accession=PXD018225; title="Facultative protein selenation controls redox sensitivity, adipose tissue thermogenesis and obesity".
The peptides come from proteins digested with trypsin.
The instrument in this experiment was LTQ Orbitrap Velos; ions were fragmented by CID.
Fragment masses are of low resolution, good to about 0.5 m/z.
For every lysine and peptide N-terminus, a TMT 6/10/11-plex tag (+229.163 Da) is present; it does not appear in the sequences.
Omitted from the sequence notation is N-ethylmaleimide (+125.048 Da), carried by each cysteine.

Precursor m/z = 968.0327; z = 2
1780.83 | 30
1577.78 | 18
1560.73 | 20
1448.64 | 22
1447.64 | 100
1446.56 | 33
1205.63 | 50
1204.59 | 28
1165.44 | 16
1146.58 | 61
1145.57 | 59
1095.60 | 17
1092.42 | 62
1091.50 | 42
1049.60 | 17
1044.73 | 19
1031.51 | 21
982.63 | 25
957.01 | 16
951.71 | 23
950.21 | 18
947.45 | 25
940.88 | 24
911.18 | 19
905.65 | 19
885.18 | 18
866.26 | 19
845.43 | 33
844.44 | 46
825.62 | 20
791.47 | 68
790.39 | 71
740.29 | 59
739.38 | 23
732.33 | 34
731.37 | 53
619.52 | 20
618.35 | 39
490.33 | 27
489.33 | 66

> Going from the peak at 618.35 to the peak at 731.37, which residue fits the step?
The residue mass of leucine or isoleucine (L/I) is 113.08, which matches the gap of 113.02.

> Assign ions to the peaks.
489.33 -> y2 +LK | 790.39 -> y4 +WD | 1091.50 -> y6 +WD | 1204.59 -> y7 +L | 618.35 -> b3 +EQM | 731.37 -> b4 +I | 844.44 -> b5 +L | 1145.57 -> b7 +WD | 1446.56 -> b9 +WD | 490.33 -> y2 isotope | 619.52 -> b3 isotope

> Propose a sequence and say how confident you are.
EQMILWDWDLK
Estimated confidence: 0.99

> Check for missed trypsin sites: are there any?
Missed sites: 0.

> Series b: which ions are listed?
b3, b4, b5, b7 and b9.